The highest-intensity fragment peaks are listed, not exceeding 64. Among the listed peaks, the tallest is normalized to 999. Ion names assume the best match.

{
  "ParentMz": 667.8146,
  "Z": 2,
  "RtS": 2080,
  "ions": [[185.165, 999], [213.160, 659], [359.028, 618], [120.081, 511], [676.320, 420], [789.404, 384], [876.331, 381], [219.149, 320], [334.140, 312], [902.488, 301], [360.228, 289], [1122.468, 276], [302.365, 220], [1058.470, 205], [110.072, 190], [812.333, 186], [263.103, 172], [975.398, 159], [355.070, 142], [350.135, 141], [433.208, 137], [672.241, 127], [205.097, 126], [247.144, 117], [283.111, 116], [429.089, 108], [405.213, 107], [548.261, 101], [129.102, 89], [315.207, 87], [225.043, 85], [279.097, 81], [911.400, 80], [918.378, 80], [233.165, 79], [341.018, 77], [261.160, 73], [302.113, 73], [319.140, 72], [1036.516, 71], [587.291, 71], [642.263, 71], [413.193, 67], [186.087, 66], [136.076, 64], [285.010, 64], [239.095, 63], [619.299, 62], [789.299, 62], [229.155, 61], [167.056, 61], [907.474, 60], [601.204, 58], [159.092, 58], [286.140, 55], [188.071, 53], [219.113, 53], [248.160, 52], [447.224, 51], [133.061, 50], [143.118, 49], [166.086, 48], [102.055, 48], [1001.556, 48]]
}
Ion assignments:
m/z 205.10: y(1) +W
m/z 413.19: y(3) +HA
m/z 642.26: y(5) +DN
m/z 789.30: y(6) +M[+15.9949]
m/z 876.33: y(7) +S
m/z 975.40: y(8) +V
m/z 1122.47: y(9) +F
m/z 213.16: b(2) +VI
m/z 360.23: b(3) +F
m/z 812.33: y(7)-CH4SO
m/z 911.40: y(8)-CH4SO
m/z 1058.47: y(9)-CH4SO
m/z 185.17: a(2)
m/z 110.07: imm. H
m/z 120.08: imm. F
m/z 159.09: imm. W
Top candidate: VIFVSM[+15.9949]DNHAW
Chance of being right: 99%
PTMs: oxidation on M6; Elemental formula: C61H87N15O17S; Calculated mass: 1333.6125 Da; Precursor error: +1.6 ppm; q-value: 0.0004; Measured neutral mass: 1333.615 Da; Peptide ends: one end was not made by the enzyme

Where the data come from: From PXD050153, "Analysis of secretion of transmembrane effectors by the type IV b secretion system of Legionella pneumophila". Sample: Legionella pneumophila. Proteolytic enzyme: trypsin. Data were collected with HCD fragmentation on Q Exactive.